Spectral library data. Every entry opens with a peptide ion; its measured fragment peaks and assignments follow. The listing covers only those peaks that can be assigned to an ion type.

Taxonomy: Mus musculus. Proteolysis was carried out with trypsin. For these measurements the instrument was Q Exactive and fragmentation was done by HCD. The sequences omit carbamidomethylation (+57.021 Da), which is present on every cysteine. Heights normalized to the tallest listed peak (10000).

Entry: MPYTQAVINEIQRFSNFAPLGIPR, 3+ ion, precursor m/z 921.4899
200.139 (2650) IN-CO internal
201.106 (1172) a2
228.136 (926) IN internal
229.101 (933) b2
233.129 (1362) PY-CO internal
261.123 (1355) PY internal
272.173 (1199) y2
344.160 (1091) PYT-H2O internal
362.171 (1415) PYT internal
392.165 (3939) b3
493.212 (1499) b4
561.266 (1018) PYTQA internal
621.277 (962) b5
652.418 (2216) y6
692.310 (1232) b6
751.924 (1061) y13²⁺
808.462 (1712) y14²⁺
872.981 (1164) y15²⁺
877.807 (3211) y23³⁺
915.819 (2963) precursor-NH3³⁺
930.002 (5118) y16²⁺
986.545 (8907) y17²⁺
1036.082 (6221) y18²⁺
1071.599 (9319) y10
1127.107 (1460) y20-NH3²⁺
1135.627 (7745) y20²⁺
1186.152 (10000) y21²⁺
1316.217 (2408) y23²⁺
Confidence: 99%

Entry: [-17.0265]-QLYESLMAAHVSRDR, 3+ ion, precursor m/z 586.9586
136.076 (9751) imm(Y)
175.119 (1958) y1
197.129 (1041) a2
201.123 (374) SL internal
225.124 (358) b2
265.119 (1051) YE-CO internal
293.114 (1730) YE internal
360.193 (405) a3
362.136 (471) YES-H2O internal
380.145 (300) YES internal
385.208 (362) y6²⁺
388.188 (959) b3
420.727 (495) y7²⁺
456.245 (1400) y8²⁺
513.257 (330) y9-NH3²⁺
521.765 (3389) y9²⁺
569.307 (378) y10-H2O²⁺
578.308 (2656) y10²⁺
612.817 (729) y11-H2O²⁺
621.824 (10000) y11²⁺
677.340 (2610) y12-H2O²⁺
686.345 (5864) y12²⁺
767.877 (1598) y13²⁺
Confidence: 99%